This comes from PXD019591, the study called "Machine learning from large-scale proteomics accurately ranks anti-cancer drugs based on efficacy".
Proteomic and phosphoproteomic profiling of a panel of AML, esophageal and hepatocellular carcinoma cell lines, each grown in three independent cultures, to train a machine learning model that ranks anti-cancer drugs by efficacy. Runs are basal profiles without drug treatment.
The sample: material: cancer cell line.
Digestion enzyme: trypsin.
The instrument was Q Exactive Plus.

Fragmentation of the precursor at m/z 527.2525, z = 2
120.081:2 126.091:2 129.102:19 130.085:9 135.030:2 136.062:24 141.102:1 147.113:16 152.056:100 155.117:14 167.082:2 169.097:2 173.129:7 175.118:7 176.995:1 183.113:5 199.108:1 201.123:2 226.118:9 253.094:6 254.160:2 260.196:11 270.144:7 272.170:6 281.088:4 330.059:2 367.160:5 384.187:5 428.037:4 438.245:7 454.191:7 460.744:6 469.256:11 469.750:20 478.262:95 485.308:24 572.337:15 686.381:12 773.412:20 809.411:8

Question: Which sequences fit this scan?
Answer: S(+79.97)LSNSPQLK, probability 0.99

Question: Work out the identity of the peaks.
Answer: y1 147.113, y2 260.196, y4 485.308, y5 572.337, y6 686.381, y7 773.412, b2 281.088, y1-H2O 129.102, y1-NH3 130.085, b2-H3PO4 183.113, b3-H3PO4 270.144, b4-H3PO4 384.187, b8-H3PO4 809.411, a2 253.094, parent-H3PO4²⁺ 478.262, internal LS-CO 173.129, internal LS 201.123, internal PQ 226.118

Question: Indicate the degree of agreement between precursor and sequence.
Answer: The m/z should be 527.2524 in theory, so the error is +0.1 ppm.

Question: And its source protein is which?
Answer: FYVE, RhoGEF and PH domain-containing protein 5 (FGD5, Q6ZNL6), residues 699 to 707.

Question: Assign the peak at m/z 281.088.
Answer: That's b2 at m/z 281.088, in other words the first 2 residues (SL), charge 1+.